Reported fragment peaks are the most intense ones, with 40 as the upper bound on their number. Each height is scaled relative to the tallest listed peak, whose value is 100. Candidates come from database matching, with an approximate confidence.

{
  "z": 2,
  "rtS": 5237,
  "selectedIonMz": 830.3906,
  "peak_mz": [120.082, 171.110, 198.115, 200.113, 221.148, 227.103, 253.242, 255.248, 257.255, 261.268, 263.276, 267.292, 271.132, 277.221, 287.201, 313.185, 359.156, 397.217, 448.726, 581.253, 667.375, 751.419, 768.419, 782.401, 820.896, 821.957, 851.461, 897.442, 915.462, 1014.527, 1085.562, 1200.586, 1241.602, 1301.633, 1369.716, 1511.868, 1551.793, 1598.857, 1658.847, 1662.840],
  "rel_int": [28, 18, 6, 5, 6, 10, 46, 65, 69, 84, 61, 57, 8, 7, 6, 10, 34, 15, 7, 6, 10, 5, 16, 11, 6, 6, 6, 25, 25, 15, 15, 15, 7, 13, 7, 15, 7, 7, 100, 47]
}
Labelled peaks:
359.156	y3
120.082	Imm-F
915.462	b5
897.442	b5-H2O
768.419	b4
1085.562	b7
1200.586	b8
1014.527	b6
1301.633	b9
667.375	b3
851.461	b5-CH4SO
Top candidate: [+304.2071]-QSFTM[+15.9949]VADTPEN (firm)
Mods: a TMTpro tag on the N-terminus and oxidation on M5
Formula: C64[13C]7H111N15[15N]2O26S
Calculated mass: 1658.7782 Da
Precursor error: -7.0 ppm
Observed mass: 1658.767 Da
Cleavage: one end was not made by the enzyme

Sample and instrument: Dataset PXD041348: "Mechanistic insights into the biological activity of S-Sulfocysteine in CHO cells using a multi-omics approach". The origin of the sample is Cricetulus griseus. Conditions of this sample: run type: fraction series; strain: CHO-K1 GS; material: cells; extract: tryptic peptides, high pH reversed-phase fraction; fraction: fraction 1. The digest was prepared with trypsin. Measured on timsTOF Pro.